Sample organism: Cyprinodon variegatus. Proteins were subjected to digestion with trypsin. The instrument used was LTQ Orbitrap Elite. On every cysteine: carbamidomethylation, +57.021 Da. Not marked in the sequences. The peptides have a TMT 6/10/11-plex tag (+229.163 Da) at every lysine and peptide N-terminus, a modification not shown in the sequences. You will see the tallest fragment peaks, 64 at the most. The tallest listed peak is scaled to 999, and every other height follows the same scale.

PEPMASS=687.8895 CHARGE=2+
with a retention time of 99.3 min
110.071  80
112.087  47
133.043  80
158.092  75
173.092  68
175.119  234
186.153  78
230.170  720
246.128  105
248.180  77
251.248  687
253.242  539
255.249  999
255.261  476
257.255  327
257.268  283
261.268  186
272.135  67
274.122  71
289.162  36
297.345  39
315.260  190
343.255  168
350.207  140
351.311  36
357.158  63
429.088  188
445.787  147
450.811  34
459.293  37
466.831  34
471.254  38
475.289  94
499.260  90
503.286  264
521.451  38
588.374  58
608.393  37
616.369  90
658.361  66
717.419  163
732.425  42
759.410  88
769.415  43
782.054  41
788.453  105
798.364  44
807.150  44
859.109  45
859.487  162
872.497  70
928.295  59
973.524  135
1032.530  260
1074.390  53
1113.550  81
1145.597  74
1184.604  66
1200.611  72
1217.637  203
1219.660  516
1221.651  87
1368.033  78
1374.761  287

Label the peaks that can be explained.
immonium R-NH3 112.087, immonium C(cam) 133.043, y1-NH3 158.092, y1 175.119, whole tag 230.170, y2-NH3 272.135, y2 289.162, a1 315.260, b1 343.255, a2 475.289, y4-NH3 499.260, b2 503.286, a3 588.374, b3 616.369, y6 658.361, b4 717.419, y7 759.410, b5 788.453, b6 859.487, y8 872.497, y9 1032.530

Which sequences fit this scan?
LCITAANINR
Match probability: 99%
Next best: none found

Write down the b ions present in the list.
b1, b2, b3, b4, b5 and b6.